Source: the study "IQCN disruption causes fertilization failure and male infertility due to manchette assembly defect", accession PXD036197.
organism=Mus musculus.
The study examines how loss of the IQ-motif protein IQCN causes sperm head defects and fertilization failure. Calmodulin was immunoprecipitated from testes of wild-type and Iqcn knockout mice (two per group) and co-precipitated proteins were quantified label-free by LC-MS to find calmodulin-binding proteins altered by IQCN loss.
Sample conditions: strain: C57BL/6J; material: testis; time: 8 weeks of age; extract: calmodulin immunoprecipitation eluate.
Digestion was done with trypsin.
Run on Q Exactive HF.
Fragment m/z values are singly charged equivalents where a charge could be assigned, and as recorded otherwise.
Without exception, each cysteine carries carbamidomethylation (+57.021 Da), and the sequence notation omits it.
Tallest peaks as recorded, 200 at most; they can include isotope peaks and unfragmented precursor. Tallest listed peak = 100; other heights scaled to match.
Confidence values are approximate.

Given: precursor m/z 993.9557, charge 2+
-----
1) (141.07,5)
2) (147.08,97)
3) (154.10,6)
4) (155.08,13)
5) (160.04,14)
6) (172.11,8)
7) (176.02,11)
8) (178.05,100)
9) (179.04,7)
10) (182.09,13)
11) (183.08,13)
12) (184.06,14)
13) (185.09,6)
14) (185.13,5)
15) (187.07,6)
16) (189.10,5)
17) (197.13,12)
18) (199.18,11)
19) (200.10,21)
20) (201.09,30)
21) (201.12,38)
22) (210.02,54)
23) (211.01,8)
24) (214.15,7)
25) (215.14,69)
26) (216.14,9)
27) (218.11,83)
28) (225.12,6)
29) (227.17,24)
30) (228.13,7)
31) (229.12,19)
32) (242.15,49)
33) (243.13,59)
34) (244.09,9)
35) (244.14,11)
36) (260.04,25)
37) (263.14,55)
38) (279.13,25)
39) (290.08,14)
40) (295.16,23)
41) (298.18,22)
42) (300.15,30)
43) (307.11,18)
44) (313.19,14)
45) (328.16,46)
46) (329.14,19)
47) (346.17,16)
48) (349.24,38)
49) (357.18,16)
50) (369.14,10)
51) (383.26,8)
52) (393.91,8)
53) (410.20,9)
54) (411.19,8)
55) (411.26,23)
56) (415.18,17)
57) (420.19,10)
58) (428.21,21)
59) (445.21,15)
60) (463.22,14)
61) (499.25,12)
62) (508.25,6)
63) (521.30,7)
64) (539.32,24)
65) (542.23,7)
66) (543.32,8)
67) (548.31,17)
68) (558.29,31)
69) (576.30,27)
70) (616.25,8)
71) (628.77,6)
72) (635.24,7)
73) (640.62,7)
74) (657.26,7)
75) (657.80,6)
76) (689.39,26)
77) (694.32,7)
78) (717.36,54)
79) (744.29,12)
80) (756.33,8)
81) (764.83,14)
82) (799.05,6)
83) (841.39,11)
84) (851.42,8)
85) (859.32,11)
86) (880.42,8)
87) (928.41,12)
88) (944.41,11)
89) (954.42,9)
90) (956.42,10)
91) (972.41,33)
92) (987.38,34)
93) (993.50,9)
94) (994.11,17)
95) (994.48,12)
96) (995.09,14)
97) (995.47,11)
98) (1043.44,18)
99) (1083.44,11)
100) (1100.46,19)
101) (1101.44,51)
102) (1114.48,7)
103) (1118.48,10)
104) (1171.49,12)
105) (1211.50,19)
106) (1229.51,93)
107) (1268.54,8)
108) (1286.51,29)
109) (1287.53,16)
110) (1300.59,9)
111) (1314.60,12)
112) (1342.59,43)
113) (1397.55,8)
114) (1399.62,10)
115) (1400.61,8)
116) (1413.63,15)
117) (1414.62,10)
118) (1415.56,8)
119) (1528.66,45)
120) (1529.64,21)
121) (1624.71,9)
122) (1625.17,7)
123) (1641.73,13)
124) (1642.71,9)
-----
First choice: LEGDASDFHEQIADLQAQ
How sure: secure
Also possible: nothing close
Modified residues: none
Bond coverage: 12 of 17
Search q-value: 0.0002
Protein: Myosin-11 (Myh11, O08638)
Taxon: Mus musculus
Order taken from the database: L1-E2, A5-H9
Identified fragments: 147.08 is y1, 218.11 is y2, 346.17 is y3, 243.13 is b2, 300.15 is b3, 415.18 is b4, 972.41 is b9, 1101.44 is b10, 1229.51 is b11, 1342.59 is b12, 1413.63 is b13, 1528.66 is b14, 764.83 is b14 2+, 1641.73 is b15, 200.10 is y2-H2O, 201.09 is y2-NH3, 328.16 is y3-H2O, 329.14 is y3-NH3, 928.41 is y17-H2O 2+, 225.12 is b2-H2O, 1083.44 is b10-H2O, 1211.50 is b11-H2O, 756.33 is b14-NH3 2+, 1624.71 is b15-NH3, 215.14 is a2, 944.41 is a9, 1314.60 is a12, 244.09 is internal GDA, 313.19 is internal QIA, 357.18 is internal DLQ, 428.21 is internal QIAD, 508.25 is internal HEQI, 542.23 is internal FHEQ, 216.14 is a2 iso1, 244.14 is b2 iso1